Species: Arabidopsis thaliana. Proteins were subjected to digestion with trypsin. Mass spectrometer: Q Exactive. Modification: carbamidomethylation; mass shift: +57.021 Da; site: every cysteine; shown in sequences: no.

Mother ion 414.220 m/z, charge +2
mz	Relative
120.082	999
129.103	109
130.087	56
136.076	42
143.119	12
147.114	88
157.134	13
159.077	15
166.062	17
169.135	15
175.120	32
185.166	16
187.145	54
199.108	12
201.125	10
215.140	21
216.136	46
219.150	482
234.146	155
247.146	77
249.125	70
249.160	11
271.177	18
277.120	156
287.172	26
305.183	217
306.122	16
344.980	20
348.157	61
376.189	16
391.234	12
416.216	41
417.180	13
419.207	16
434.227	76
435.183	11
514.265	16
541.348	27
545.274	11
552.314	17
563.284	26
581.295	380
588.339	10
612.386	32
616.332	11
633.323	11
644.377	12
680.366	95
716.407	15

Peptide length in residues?
The peptide is 7 residues long.

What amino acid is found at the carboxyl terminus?
Lysine [K].

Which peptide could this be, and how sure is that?
FVFEASK
Reliability: 99%
Other contenders: none found

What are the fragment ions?
- 120.082: imm F
- 219.150: a2
- 581.295: y5
- 305.183: y3
- 277.120: int. FE
- 234.146: y2
- 129.103: y1-H2O
- 680.366: y6
- 147.114: y1
- 247.146: b2
- 434.227: y4
- 249.125: int. FE-CO
- 348.157: int. FEA
- 130.087: y1-NH3
- 216.136: y2-H2O
- 416.216: y4-H2O
- 563.284: y5-H2O
- 287.172: y3-H2O
- 376.189: int. VFE
- 159.077: int. AS

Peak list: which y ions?
y1, y2, y3, y4, y5 and y6.

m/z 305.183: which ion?
The ion y3 gives the peak at m/z 305.183; it corresponds to the last 3 residues (ASK), charge 1+.

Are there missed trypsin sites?
It has none.